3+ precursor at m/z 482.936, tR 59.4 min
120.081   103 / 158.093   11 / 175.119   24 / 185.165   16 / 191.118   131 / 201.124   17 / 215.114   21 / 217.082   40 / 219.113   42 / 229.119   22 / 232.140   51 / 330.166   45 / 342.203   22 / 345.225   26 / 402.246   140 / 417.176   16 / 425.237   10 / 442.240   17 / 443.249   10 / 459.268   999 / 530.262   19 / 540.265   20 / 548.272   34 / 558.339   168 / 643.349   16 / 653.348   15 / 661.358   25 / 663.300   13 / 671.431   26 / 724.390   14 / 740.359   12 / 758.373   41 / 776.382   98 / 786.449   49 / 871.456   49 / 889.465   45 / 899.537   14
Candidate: AFSELLDLVGGLGR (99%)
Molecular formula: C65H107N17O20
Matched intensity: 95%
Protein: Solute carrier family 22 member 12 (SLC22A12, Q96S37)
Position in protein: 2-15
Organism: Homo sapiens
Neutral mass: 1445.786 Da
Order taken from the database: A1-F2, S3-L5
Explained peaks:
120.081   103 <imm(F)> / 158.093   11 <y1-NH3> / 175.119   24 <y1> / 185.165   16 <n/a> / 191.118   131 <a2> / 201.124   17 <LD-CO internal> / 215.114   21 <y2-NH3> / 217.082   40 <SE internal> / 219.113   42 <b2> / 229.119   22 <LD internal> / 232.140   51 <y2> / 330.166   45 <SEL internal> / 342.203   22 <LLD internal> / 345.225   26 <y3> / 402.246   140 <y4> / 417.176   16 <b4-H2O> / 425.237   10 <n/a> / 442.240   17 <y5-NH3> / 443.249   10 <SELL internal> / 459.268   999 <y5> / 530.262   19 <b5-H2O> / 540.265   20 <n/a> / 548.272   34 <b5> / 558.339   168 <y6> / 643.349   16 <b6-H2O> / 653.348   15 <n/a> / 661.358   25 <b6> / 663.300   13 <n/a> / 671.431   26 <n/a> / 724.390   14 <n/a> / 740.359   12 <n/a> / 758.373   41 <b7-H2O> / 776.382   98 <b7> / 786.449   49 <y8> / 871.456   49 <b8-H2O> / 889.465   45 <b8> / 899.537   14 <y9>

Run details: organism=Homo sapiens. The peptides come from proteins digested with trypsin. These are HCD spectra.